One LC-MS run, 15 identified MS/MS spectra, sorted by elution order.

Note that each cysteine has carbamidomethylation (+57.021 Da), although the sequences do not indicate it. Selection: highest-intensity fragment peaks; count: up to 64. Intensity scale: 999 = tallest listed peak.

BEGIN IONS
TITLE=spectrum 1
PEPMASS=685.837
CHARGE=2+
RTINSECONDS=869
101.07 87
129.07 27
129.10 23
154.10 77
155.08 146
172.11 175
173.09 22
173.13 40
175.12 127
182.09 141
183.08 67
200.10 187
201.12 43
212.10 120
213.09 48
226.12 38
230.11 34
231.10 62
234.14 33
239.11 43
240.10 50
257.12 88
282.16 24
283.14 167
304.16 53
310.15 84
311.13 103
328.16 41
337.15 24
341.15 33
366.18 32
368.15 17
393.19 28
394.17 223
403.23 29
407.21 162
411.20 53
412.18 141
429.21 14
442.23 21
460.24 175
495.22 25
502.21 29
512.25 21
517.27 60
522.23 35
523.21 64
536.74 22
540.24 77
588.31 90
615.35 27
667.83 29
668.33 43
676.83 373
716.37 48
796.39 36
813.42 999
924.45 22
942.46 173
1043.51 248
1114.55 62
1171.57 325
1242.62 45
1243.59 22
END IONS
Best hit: QAGATEPQANVER
Probability correct: 99%
Modified residues: none
Molecular formula: C55H91N19O22
Intensity explained: 79%
Bond coverage: 12 of 12
Marked peaks: a(1) 101.07, int. AG 129.07, int. AT-H2O 155.08, a(2) 172.11, int. AT 173.09, y(1) 175.12, b(2)-H2O 182.09, b(2)-NH3 183.08, b(2) 200.10, int. GAT-H2O 212.10, int. TE-H2O 213.09, int. PQ 226.12, int. GAT 230.11, int. TE 231.10, b(3)-H2O 239.11, b(3)-NH3 240.10, b(3) 257.12, y(2) 304.16, b(4)-H2O 310.15, b(4)-NH3 311.13, b(4) 328.16, y(3) 403.23, y(7)++ 407.21, b(5)-H2O 411.20, b(5)-NH3 412.18, b(5) 429.21, y(4) 517.27, b(6)-H2O 540.24, y(5) 588.31, parent-H2O++ 676.83, y(6) 716.37, y(7)-NH3 796.39, y(7) 813.42, y(8)-H2O 924.45, y(8) 942.46, y(9) 1043.51, y(10) 1114.55, y(11) 1171.57, y(12) 1242.62

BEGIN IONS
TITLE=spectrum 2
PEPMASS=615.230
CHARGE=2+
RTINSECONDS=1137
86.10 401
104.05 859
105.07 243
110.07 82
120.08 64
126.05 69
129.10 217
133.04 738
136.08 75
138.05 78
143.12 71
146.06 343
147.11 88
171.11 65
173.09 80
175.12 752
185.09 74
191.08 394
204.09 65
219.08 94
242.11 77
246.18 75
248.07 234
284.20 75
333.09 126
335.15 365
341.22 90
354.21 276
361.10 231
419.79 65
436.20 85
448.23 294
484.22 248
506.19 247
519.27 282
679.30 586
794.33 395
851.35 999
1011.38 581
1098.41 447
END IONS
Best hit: MSCGDCALCR
Probability correct: 99%
Modified residues: only the fixed ones
Molecular formula: C44H76N16O17S4
Intensity explained: 75%
Bond coverage: 9 of 9
Marked peaks: imm(L/I) 86.10, imm(M) 104.05, imm(C(cam)) 133.04, y(1) 175.12, a(2) 191.08, b(2) 219.08, int. SC 248.07, int. CGD 333.09, y(2) 335.15, b(3)-H2O 361.10, y(3) 448.23, y(8)++ 506.19, y(4) 519.27, y(5) 679.30, y(6) 794.33, y(7) 851.35, y(8) 1011.38, y(9) 1098.41

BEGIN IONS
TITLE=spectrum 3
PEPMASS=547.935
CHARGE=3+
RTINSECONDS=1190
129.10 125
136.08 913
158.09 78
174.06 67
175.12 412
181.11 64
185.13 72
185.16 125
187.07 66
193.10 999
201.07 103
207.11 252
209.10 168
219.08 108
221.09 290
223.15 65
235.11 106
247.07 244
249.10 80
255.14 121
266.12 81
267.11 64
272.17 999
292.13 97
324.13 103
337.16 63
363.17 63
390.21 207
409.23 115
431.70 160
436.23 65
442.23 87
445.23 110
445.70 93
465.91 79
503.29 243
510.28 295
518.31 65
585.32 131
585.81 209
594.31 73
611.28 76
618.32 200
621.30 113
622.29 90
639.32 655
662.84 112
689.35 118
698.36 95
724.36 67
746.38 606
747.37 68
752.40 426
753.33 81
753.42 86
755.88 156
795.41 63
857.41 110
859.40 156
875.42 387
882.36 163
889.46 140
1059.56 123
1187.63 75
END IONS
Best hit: MDAHQGLHIETHPR
Probability correct: 99%
Modified residues: none
Molecular formula: C69H108N24O21S
Intensity explained: 49%
Bond coverage: 12 of 13
Marked peaks: y(1)-NH3 158.09, y(1) 175.12, int. AH-CO 181.11, int. DA 187.07, int. AH 209.10, a(2) 219.08, b(2) 247.07, y(2)-NH3 255.14, int. HQ 266.12, y(2) 272.17, int. DAH 324.13, int. AHQ 337.16, y(3) 409.23, y(7)-H2O++ 436.23, y(11)+++ 442.23, y(7)++ 445.23, b(8)++ 445.70, y(12)+++ 465.91, y(4) 510.28, y(10)-H2O++ 585.32, y(10)-NH3++ 585.81, y(10)++ 594.31, y(5)-NH3 622.29, y(5) 639.32, y(11)++ 662.84, y(12)-H2O++ 689.35, y(12)++ 698.36, y(13)-NH3++ 747.37, y(6) 752.40, b(7) 753.33, y(13)++ 755.88, y(7) 889.46, y(9) 1059.56, y(10) 1187.63
Likely also present: GYEGADLSQR, charge 2, m/z 548.26; its peaks: b(2) 221.09, y(3) 390.21, y(4) 503.29, y(5) 618.32, y(7) 746.38, y(8) 875.42

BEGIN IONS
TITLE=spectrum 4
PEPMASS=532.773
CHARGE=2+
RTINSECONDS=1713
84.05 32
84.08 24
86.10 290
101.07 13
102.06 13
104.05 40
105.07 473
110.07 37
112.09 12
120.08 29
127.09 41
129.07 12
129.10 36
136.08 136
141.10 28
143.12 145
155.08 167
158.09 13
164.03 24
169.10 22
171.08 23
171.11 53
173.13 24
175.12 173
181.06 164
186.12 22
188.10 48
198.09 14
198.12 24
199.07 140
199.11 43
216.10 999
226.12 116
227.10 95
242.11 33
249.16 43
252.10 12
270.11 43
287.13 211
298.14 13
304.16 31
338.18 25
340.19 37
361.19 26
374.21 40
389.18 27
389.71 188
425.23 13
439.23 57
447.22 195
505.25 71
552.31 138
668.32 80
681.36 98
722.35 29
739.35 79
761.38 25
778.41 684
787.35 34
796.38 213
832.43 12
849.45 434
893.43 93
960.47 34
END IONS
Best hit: SQAPELTYR
Probability correct: 99%
Modified residues: none
Molecular formula: C46H73N13O16
Intensity explained: 62%
Bond coverage: 7 of 8
Marked peaks: imm(E-H2O) 84.05, imm(L/I) 86.10, imm(Q) 101.07, imm(E) 102.06, imm(R-NH3) 112.09, imm(Y) 136.08, int. AP-CO 141.10, y(1)-NH3 158.09, int. AP 169.10, y(1) 175.12, a(2) 188.10, b(2)-H2O 198.09, b(2)-NH3 199.07, int. PE-CO 199.11, b(2) 216.10, int. PE 227.10, b(3)-NH3 270.11, b(3) 287.13, int. APE 298.14, y(2) 338.18, int. PEL 340.19, y(6)++ 389.71, y(7)++ 425.23, y(3) 439.23, y(4) 552.31, y(5) 681.36, y(6)-NH3 761.38, y(6) 778.41, y(7) 849.45, y(8)-NH3 960.47
Likely also present: AVPGAYMAQR, charge 2, m/z 532.27; its peaks: b(2) 171.11, y(3) 374.21, y(4) 505.25, y(5) 668.32, y(6) 739.35, y(7) 796.38, y(8) 893.43

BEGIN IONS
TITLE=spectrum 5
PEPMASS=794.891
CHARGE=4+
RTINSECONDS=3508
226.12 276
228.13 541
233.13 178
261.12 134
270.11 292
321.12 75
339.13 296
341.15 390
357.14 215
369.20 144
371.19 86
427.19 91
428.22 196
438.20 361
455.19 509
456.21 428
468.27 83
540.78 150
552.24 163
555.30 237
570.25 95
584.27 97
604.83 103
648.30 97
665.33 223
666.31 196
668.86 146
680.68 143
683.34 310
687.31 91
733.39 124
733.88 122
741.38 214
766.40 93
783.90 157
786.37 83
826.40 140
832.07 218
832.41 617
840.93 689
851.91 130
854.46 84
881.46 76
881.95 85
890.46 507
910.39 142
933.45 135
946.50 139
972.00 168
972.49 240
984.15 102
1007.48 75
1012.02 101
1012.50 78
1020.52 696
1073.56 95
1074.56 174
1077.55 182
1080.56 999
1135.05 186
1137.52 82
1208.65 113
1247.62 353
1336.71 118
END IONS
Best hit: INPDGSVPQDNPYVNTEGAKPEIWSVGHR
Probability correct: 99%
Modified residues: none
Molecular formula: C139H210N40O46
Intensity explained: 80%
Bond coverage: 19 of 28
Marked peaks: int. PQ 226.12, b(2) 228.13, int. PY-CO 233.13, int. PY 261.12, int. PDG 270.11, int. PQD 341.15, int. PDGS 357.14, y(3) 369.20, y(6)++ 371.19, int. PQDN 455.19, int. PDGSV 456.21, y(4) 468.27, y(9)++ 540.78, int. PQDNP 552.24, y(5) 555.30, b(6) 584.27, y(10)++ 604.83, b(7)-H2O 665.33, b(7)-NH3 666.31, y(12)++ 668.86, y(18)+++ 680.68, b(7) 683.34, y(13)++ 733.39, y(6) 741.38, y(14)++ 783.90, y(22)+++ 832.07, y(15)-NH3++ 832.41, y(15)++ 840.93, y(7) 854.46, y(16)-H2O++ 881.46, y(16)-NH3++ 881.95, y(16)++ 890.46, y(17)++ 972.00, y(17)++ isotope 972.49, y(18)-NH3++ 1012.02, y(18)++ 1020.52, y(19)++ 1077.55, y(9) 1080.56, y(20)++ 1135.05, b(11) 1137.52, y(10) 1208.65, y(22)++ 1247.62, y(12) 1336.71

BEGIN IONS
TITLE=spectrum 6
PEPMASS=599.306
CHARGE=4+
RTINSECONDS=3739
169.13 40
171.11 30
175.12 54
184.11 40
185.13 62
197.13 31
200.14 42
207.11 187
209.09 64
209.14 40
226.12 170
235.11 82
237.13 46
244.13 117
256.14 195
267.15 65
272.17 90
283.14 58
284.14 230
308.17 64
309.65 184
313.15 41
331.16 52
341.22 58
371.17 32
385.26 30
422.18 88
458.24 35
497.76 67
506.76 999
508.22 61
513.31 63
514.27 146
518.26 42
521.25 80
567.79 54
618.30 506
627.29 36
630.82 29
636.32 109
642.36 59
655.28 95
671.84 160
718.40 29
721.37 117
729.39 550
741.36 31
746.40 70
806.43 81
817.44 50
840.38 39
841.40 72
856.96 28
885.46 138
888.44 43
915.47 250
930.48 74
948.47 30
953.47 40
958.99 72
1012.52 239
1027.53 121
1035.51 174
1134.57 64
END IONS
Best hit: DKSFFGTGLVAHVSMAKPVCSR
Probability correct: 99%
Modified residues: only the fixed ones
Molecular formula: C105H168N30O30S2
Intensity explained: 38%
Bond coverage: 19 of 21
Marked peaks: y(1) 175.12, b(2)-H2O 226.12, b(2) 244.13, int. VAH 308.17, y(5)++ 309.65, b(5)++ 313.15, b(3) 331.16, int. GLVA 341.22, y(3) 422.18, y(9)++ 518.26, y(4) 521.25, y(10)++ 567.79, y(5) 618.30, b(12)++ 630.82, y(11)++ 636.32, y(12)++ 671.84, y(13)++ 721.37, y(6) 746.40, y(15)++ 806.43, y(7) 817.44, b(8) 840.38, y(16)++ 856.96, y(17)++ 885.46, y(8) 948.47, b(9) 953.47, y(18)++ 958.99, y(9) 1035.51, y(10) 1134.57
Likely also present: ALPWSEQLPR, charge 2, m/z 598.82; its peaks: b(2) 185.13, y(2) 272.17, y(3) 385.26, y(4) 513.31, y(5) 642.36, y(6) 729.39, y(7) 915.47, y(8) 1012.52

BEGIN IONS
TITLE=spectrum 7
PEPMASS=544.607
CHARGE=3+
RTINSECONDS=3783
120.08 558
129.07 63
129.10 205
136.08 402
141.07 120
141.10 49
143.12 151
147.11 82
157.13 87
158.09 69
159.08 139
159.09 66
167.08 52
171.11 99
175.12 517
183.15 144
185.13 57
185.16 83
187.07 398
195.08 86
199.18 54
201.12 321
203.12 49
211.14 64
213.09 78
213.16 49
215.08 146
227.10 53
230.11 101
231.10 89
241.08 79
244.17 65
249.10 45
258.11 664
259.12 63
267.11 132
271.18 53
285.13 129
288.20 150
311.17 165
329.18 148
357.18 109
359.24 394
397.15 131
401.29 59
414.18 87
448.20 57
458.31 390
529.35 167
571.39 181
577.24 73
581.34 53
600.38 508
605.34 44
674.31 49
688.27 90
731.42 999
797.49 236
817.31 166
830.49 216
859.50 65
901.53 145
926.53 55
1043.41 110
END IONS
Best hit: EEYFHEPELVAIR
Probability correct: 99%
Modified residues: none
Molecular formula: C75H110N18O23
Intensity explained: 36%
Bond coverage: 7 of 12
Marked peaks: imm(F) 120.08, imm(Y) 136.08, y(1)-NH3 158.09, y(1) 175.12, a(2) 231.10, b(2)-H2O 241.08, y(2)-NH3 271.18, y(2) 288.20, y(3) 359.24, int. FHE 414.18, int. YFH 448.20, y(4) 458.31, y(5) 571.39, int. EYFH 577.24, b(5)-H2O 688.27, y(7) 797.49, b(6)-H2O 817.31, y(8) 926.53, b(8)-H2O 1043.41
Likely also present: ADAVMAQLLR, charge 2, m/z 544.30; its peaks: b(2) 187.07, b(3) 258.11, b(4) 357.18, y(3) 401.29, y(4) 529.35, y(5) 600.38, y(6) 731.42, y(7) 830.49, y(8) 901.53

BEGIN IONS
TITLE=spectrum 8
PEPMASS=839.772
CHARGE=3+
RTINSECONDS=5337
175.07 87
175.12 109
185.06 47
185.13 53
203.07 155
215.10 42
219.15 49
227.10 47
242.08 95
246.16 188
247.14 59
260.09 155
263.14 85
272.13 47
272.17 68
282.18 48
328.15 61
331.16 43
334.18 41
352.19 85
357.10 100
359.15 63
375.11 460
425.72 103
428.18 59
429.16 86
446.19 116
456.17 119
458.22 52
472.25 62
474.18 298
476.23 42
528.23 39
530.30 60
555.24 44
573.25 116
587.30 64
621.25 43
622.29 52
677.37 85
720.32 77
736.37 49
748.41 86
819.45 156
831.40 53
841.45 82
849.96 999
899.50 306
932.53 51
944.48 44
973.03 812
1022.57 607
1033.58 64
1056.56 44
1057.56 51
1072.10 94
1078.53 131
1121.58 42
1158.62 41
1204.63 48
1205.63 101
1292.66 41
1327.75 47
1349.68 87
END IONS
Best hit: DSGDVVFVPALAGLGAPHWRPEAR
Probability correct: 90%
Modified residues: none
Molecular formula: C114H173N33O32
Intensity explained: 72%
Bond coverage: 10 of 23
Marked peaks: a(2) 175.07, y(1) 175.12, b(2)-H2O 185.06, int. AL 185.13, b(2) 203.07, int. DV 215.10, int. VF-CO 219.15, int. PE 227.10, b(3)-H2O 242.08, y(2) 246.16, int. VF 247.14, b(3) 260.09, int. GDV 272.13, int. PAL 282.18, b(4)-H2O 357.10, int. SGDV 359.15, b(4) 375.11, a(5) 446.19, b(5)-H2O 456.17, y(4) 472.25, b(5) 474.18, b(6)-H2O 555.24, b(6) 573.25, b(7) 720.32, y(16)-NH3++ 841.45, y(16)++ 849.96, y(17)++ 899.50, y(18)++ 973.03, y(19)++ 1022.57, y(20)++ 1072.10

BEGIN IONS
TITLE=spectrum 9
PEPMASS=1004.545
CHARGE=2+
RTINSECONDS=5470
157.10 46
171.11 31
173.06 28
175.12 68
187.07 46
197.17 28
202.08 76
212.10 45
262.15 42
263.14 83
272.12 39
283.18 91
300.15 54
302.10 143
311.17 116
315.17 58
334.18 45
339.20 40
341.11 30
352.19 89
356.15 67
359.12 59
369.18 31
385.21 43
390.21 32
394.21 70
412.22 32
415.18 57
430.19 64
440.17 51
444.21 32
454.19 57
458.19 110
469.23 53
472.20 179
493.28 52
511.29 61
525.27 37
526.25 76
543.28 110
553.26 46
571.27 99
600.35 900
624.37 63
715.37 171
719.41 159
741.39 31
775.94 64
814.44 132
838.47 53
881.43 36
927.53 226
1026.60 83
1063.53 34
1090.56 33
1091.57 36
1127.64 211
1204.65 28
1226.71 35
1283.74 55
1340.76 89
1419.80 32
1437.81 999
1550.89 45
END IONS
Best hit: GVDGELPGGVTVLVDPLQSR
Probability correct: 90%
Modified residues: none
Molecular formula: C87H146N24O30
Intensity explained: 76%
Bond coverage: 16 of 19
Marked peaks: b(2) 157.10, int. DG 173.06, y(1) 175.12, int. GE 187.07, int. PGG 212.10, y(2) 262.15, b(3) 272.12, int. GEL 300.15, int. DGE 302.10, int. PGGV 311.17, int. GGVT 315.17, int. PLQ 339.20, y(3) 390.21, int. PGGVT 412.22, int. DGEL 415.18, a(5) 430.19, b(5)-H2O 440.17, b(5) 458.19, int. PGGVTV 511.29, a(6) 543.28, b(6)-H2O 553.26, b(6) 571.27, y(5) 600.35, y(6) 715.37, y(14)++ 719.41, y(15)++ 775.94, y(7) 814.44, b(10) 881.43, y(8) 927.53, y(9) 1026.60, b(12)-H2O 1063.53, y(10) 1127.64, y(11) 1226.71, y(12) 1283.74, y(13) 1340.76, y(14)-H2O 1419.80, y(14) 1437.81, y(15) 1550.89

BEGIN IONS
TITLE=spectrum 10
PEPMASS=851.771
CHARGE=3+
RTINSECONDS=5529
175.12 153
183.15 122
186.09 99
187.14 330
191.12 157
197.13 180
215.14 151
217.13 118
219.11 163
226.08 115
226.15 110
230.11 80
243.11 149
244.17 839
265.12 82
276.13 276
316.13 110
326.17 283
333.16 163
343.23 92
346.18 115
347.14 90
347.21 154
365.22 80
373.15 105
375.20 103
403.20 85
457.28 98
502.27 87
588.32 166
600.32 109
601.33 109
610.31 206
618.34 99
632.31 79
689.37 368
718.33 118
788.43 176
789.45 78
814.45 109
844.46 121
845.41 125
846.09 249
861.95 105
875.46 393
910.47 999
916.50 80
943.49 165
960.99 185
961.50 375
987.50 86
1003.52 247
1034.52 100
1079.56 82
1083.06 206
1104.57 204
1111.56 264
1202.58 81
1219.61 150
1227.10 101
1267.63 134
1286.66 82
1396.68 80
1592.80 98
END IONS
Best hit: AFGVGSVTLEPVEYTQSVTMNVPK
Probability correct: 99%
Modified residues: none
Molecular formula: C114H181N27O37S
Intensity explained: 57%
Bond coverage: 15 of 23
Marked peaks: int. TL-CO 187.14, a(2) 191.12, int. PV 197.13, int. TL 215.14, b(2) 219.11, y(2)-H2O 226.15, int. TQ 230.11, y(2) 244.17, int. YT 265.12, b(3) 276.13, int. EPV 326.17, y(3) 343.23, int. TMN 347.14, a(4) 347.21, b(4) 375.20, y(4) 457.28, y(9)++ 502.27, y(5) 588.32, b(7)-H2O 600.32, y(6) 689.37, y(7) 788.43, b(9)-H2O 814.45, parent-NH3+++ 846.09, y(8) 875.46, b(10)-H2O 943.49, b(10) 961.50, y(9) 1003.52, y(10) 1104.57, y(11) 1267.63, b(13) 1286.66, y(12) 1396.68, y(14) 1592.80

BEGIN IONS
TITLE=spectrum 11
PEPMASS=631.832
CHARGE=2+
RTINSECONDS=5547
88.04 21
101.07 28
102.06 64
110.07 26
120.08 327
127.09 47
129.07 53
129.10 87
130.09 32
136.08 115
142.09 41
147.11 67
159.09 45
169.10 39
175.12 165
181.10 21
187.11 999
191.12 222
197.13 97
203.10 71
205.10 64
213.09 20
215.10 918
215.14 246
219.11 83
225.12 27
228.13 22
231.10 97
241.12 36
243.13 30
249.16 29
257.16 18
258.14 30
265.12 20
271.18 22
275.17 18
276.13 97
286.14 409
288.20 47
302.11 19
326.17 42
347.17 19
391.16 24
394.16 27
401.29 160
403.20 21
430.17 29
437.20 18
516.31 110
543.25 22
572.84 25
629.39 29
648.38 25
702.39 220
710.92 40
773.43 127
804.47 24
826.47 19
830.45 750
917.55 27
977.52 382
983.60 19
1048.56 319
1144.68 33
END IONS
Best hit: DVAFGAWDIIR
Probability correct: 99%
Modified residues: none
Molecular formula: C59H87N15O16
Intensity explained: 78%
Bond coverage: 9 of 10
Marked peaks: a(1) 88.04, int. GA-CO 101.07, imm(F) 120.08, int. GA 129.07, imm(W) 159.09, y(1) 175.12, a(2) 187.11, int. AF-CO 191.12, int. FG 205.10, b(2) 215.10, int. AF 219.11, a(3) 258.14, y(2)-NH3 271.18, int. AFG 276.13, b(3) 286.14, y(2) 288.20, int. WD 302.11, int. AFGA 347.17, y(3) 401.29, int. GAWD 430.17, y(4) 516.31, b(6)-H2O 543.25, y(5) 702.39, y(6) 773.43, y(7) 830.45, y(8) 977.52, y(9) 1048.56

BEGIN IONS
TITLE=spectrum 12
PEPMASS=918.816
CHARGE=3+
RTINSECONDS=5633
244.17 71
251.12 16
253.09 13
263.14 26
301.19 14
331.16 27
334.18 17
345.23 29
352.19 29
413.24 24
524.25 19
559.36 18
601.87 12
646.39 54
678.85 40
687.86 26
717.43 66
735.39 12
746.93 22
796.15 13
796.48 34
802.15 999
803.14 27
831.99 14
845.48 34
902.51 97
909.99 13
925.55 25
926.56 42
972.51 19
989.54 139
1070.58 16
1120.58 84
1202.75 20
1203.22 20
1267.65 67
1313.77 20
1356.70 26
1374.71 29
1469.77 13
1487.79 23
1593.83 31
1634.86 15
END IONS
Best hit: LALDLGGVHGPADGTIFMSGQASTLGLR
Probability correct: 90%
Modified residues: none
Molecular formula: C120H196N34O38S
Intensity explained: 35%
Bond coverage: 11 of 27
Marked peaks: y(3) 345.23, b(4) 413.24, y(5) 559.36, y(6) 646.39, b(15)-H2O++ 678.85, b(15)++ 687.86, y(7) 717.43, b(16)-H2O++ 735.39, y(8) 845.48, y(9) 902.51, y(10)-NH3 972.51, y(10) 989.54, y(11) 1120.58, y(12) 1267.65, b(15)-H2O 1356.70, b(15) 1374.71, b(16)-H2O 1469.77, b(16) 1487.79, b(17) 1634.86

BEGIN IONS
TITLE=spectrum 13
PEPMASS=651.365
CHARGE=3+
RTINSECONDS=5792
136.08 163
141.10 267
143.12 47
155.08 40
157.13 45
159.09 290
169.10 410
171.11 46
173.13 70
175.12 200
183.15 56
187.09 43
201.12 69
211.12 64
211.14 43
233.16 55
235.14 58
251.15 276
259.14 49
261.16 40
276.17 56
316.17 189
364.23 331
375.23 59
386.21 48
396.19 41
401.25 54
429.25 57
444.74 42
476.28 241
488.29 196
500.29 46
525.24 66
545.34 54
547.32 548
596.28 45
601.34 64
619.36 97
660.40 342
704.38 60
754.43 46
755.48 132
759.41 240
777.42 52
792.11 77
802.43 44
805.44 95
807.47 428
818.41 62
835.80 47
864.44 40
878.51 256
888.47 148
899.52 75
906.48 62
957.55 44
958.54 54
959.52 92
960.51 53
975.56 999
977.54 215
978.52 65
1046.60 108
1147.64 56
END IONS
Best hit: LHLPGTWTAPAFLATVTR
Probability correct: 99%
Modified residues: none
Molecular formula: C92H142N24O23
Intensity explained: 75%
Bond coverage: 14 of 17
Marked peaks: int. AP-CO 141.10, int. PG 155.08, imm(W) 159.09, int. AP 169.10, int. TV-CO 173.13, y(1) 175.12, int. LP-CO 183.15, int. TV 201.12, int. LP 211.14, int. FL-CO 233.16, b(2) 251.15, y(2)-NH3 259.14, int. FL 261.16, y(2) 276.17, int. PAF 316.17, b(3) 364.23, y(3) 375.23, int. PAFL 429.25, b(8)-H2O++ 444.74, y(4) 476.28, y(9)++ 488.29, int. PAFLA 500.29, y(5) 547.32, int. PAFLAT 601.34, b(6) 619.36, y(6) 660.40, b(7) 805.44, y(7) 807.47, y(8) 878.51, b(8)-H2O 888.47, b(8) 906.48, y(9)-H2O 957.55, y(9)-NH3 958.54, y(9) 975.56, y(10) 1046.60, y(11) 1147.64

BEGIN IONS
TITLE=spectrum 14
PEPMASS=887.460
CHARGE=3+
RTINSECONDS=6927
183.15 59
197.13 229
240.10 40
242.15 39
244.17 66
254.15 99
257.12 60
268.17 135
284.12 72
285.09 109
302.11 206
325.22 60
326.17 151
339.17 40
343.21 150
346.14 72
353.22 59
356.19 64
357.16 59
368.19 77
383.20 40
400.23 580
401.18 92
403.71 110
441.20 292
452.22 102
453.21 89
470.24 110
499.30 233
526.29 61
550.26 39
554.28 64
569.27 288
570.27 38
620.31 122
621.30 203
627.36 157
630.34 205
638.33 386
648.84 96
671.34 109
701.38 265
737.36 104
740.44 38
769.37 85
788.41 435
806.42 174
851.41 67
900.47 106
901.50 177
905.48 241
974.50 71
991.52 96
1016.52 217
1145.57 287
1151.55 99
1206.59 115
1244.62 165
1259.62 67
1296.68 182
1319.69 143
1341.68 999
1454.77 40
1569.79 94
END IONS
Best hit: QQVNPAPAVWDLPVEDLSAMVGPAR
Probability correct: 90%
Modified residues: none
Molecular formula: C118H186N32O36S
Intensity explained: 78%
Bond coverage: 19 of 24
Marked peaks: int. PV 197.13, b(2)-NH3 240.10, int. VGP 254.15, b(2) 257.12, int. PAV 268.17, int. WD 302.11, int. DLP 326.17, b(3)-NH3 339.17, y(3) 343.21, b(3) 356.19, y(4)-NH3 383.20, y(4) 400.23, int. VWD 401.18, int. PVED 441.20, b(4)-H2O 452.22, b(4)-NH3 453.21, b(4) 470.24, y(5) 499.30, b(5)-NH3 550.26, int. PVEDL 554.28, int. PAVWD 569.27, b(6)-H2O 620.31, b(6)-NH3 621.30, y(6) 630.34, b(6) 638.33, y(13)++ 671.34, y(7) 701.38, y(8) 788.41, b(8) 806.42, y(9) 901.50, b(9) 905.48, y(10) 1016.52, y(11) 1145.57, b(11) 1206.59, y(12) 1244.62, b(12) 1319.69, y(13) 1341.68, y(14) 1454.77, y(15) 1569.79

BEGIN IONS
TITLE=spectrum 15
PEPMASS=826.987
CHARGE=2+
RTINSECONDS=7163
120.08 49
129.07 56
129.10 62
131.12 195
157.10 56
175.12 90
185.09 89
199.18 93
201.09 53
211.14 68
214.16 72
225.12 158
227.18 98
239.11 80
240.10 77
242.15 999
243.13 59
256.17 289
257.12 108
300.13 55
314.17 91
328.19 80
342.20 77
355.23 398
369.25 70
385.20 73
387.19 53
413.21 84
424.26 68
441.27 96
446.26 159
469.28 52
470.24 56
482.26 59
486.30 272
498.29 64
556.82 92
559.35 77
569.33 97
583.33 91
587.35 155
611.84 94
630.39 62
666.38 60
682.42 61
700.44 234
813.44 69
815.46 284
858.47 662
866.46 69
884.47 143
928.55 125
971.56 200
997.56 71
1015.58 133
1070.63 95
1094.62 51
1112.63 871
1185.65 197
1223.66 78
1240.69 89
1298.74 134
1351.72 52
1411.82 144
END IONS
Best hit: IQLLDVIPMAIGLEK
Probability correct: 99%
Modified residues: none
Molecular formula: C76H133N17O21S
Intensity explained: 42%
Bond coverage: 9 of 14
Marked peaks: y(1)-H2O 129.10, a(2) 214.16, b(2)-NH3 225.12, b(2) 242.15, int. LDV 328.19, int. LLD 342.20, b(3) 355.23, int. LLDV 441.27, y(4) 446.26, int. PMAIG 470.24, y(5) 559.35, y(6) 630.39, b(6) 682.42, y(8) 858.47, y(9) 971.56, y(10) 1070.63, b(10) 1094.62, y(11) 1185.65, y(12) 1298.74, y(13) 1411.82

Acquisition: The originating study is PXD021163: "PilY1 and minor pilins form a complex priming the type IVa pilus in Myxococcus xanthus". Derived from Myxococcus xanthus DK 1622. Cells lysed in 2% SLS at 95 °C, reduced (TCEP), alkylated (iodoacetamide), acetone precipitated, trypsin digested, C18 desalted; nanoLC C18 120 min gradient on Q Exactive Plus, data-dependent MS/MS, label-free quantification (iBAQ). Experimental condition: strain: DK1622 derivative. Proteins were proteolysed with trypsin.